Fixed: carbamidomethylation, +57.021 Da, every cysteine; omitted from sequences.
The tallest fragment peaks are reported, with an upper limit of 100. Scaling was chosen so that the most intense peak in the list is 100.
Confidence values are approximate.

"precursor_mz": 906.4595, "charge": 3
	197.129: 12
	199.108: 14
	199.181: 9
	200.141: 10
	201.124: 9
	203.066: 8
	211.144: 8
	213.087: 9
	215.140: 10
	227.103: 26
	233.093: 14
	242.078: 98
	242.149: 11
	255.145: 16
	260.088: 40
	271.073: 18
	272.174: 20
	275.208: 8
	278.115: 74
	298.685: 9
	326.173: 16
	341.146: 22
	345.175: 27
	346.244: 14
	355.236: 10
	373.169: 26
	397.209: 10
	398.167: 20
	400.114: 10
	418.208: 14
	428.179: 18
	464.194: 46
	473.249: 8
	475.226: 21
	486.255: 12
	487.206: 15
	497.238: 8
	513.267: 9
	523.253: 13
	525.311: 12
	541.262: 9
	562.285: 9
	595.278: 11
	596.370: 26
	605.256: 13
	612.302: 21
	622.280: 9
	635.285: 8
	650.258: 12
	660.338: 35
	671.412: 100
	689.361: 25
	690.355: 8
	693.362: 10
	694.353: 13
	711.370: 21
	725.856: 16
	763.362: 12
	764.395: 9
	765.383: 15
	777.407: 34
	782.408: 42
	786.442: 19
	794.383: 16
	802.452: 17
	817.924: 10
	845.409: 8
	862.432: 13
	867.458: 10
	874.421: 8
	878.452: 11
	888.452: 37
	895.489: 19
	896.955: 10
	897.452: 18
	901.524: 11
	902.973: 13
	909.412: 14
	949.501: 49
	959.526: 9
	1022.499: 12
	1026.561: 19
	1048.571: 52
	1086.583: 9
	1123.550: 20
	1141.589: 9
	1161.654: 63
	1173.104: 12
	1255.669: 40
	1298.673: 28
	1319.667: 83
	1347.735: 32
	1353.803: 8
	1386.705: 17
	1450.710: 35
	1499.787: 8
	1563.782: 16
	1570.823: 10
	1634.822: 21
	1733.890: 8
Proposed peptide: DSGLPENSLAVAIMPVTLDTEM[+15.9949]NRK
Match probability: 99%
Mods: oxidation on M22
Formula: C114H193N31O41S2
Monoisotopic mass: 2716.3412 Da
Mass error: +5.7 ppm
Intensity explained: 37%
Bonds covered: 14 of 24
Species: Bombyx mori
Residues whose order the peaks leave open: D1-S2, P5-S8, P15-V16, T20-K25
Identified fragments:
  794.383 y6
  909.412 y7
  1022.499 y8
  1123.550 y9
  562.285 y9^2
  1319.667 y11
  660.338 y11^2
  1450.710 y12
  725.856 y12^2
  1563.782 y13
  782.408 y13^2
  1634.822 y14
  817.924 y14^2
  1733.890 y15
  867.458 y15^2
  902.973 y16^2
  959.526 y17^2
  1173.104 y21^2
  203.066 b2
  260.088 b3
  373.169 b4
  845.409 y7-CH4SO
  1255.669 y11-CH4SO
  1386.705 y12-CH4SO
  1499.787 y13-CH4SO
  1570.823 y14-CH4SO
  242.078 b3-H2O
  242.149 internal-AVA
  341.146 internal-PEN
  355.236 internal-LAVA
  397.209 internal-GLPE
  428.179 internal-PENS
  541.262 internal-PENSL
  612.302 internal-PENSLA
Probable co-eluting peptide: YNWWLVYDPLDAKK (2+, m/z 905.96): y2 275.208, b2 278.115, y3 346.244, b3 464.194, y6 671.412, b5 763.362, y7 786.442, b6 862.432, y8 949.501, y9 1048.571, y10 1161.654, y11 1347.735

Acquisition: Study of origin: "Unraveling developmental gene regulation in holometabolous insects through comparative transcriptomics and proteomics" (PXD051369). Species: Bombyx mori. Experimental condition: material: whole animal; time: pupa, day 3 post-pupation; stage: pupa. The proteins were cleaved with trypsin. The fragmentation method was HCD, and the measurements were made on Orbitrap Exploris 480.